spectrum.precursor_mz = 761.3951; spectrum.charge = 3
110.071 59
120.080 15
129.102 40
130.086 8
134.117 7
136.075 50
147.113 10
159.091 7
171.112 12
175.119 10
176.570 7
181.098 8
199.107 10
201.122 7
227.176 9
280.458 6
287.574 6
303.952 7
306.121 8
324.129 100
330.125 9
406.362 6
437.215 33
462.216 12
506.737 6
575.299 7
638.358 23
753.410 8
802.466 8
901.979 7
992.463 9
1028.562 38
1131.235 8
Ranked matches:
* DAHIPTVEEYVPEKVLGEEK, probability 0.90
Mods: none
Elemental formula: C102H160N24O35
Error: +6.9 ppm
Bonds covered: 8 of 19
Protein: Microtubule-associated protein (MAP2, A0ABI7YUH5)
Residues: 556-575
Protein's organism: Felis catus
Marked peaks: 147.113 [y1] | 462.216 [y4] | 575.299 [y5] | 802.466 [y7] | 1028.562 [y9] | 324.129 [b3] | 437.215 [b4] | 992.463 [b9] | 129.102 [y1-H2O] | 130.086 [y1-NH3] | 306.121 [b3-H2O] | 901.979 [b16-H2O^2] | 171.112 [internal LG] | 181.098 [internal PT-H2O] | 199.107 [internal PT] | 201.122 [internal TV] | 110.071 [immonium H] | 136.075 [immonium Y]

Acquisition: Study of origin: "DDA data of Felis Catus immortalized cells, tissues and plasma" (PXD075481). This one is from Felis catus. Sample conditions: material: brain tissue; health: healthy. The protease here was trypsin. Instrument and fragmentation method: Q Exactive HF, HCD.